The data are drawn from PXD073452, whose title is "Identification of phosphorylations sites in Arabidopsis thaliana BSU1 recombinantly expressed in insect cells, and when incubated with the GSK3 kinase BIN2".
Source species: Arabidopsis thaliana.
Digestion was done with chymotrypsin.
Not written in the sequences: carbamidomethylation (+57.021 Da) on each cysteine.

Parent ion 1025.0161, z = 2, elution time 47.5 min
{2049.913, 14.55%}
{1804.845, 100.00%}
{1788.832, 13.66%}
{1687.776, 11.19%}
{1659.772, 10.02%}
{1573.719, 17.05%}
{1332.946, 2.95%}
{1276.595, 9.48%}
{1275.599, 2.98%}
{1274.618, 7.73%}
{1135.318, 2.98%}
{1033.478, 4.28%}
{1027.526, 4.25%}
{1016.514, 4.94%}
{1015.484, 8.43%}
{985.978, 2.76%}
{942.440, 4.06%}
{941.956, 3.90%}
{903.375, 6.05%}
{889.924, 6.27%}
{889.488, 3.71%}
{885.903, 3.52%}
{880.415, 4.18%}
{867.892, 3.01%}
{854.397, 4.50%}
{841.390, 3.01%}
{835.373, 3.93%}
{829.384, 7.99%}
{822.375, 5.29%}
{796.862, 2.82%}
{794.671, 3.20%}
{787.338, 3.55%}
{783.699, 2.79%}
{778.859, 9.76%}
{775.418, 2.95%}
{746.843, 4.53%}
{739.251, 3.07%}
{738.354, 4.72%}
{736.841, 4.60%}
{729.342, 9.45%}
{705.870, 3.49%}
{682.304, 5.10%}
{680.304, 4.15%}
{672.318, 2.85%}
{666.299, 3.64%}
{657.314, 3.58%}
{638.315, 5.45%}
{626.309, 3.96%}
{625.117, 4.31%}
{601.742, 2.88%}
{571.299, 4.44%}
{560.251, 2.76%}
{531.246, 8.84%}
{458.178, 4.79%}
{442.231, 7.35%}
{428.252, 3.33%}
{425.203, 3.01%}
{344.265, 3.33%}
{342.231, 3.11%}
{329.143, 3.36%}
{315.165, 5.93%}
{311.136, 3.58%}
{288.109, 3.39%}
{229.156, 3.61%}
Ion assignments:
ion	m/z
y7	775.418
b3	329.143
b4	442.231
b6	657.314
b9	1033.478
b11	1274.618
b16	1804.845
b3-H2O	311.136
b4-NH3	425.203
b7-NH3	787.338
b14-H2O	1573.719
b15-H2O	1687.776
prec-NH3++	1016.514
TNV internal	315.165
TNVI internal	428.252
Possible sequences:
#1 QAELSQM(+15.99)QTQISETNVIL: high
Mass error: +3.9 ppm
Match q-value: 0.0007
Source protein: Keratin, type II cytoskeletal 1 (KRT1, P04264)
Location: 320-337
Organism: Homo sapiens
Precursor neutral mass: 2048.018 Da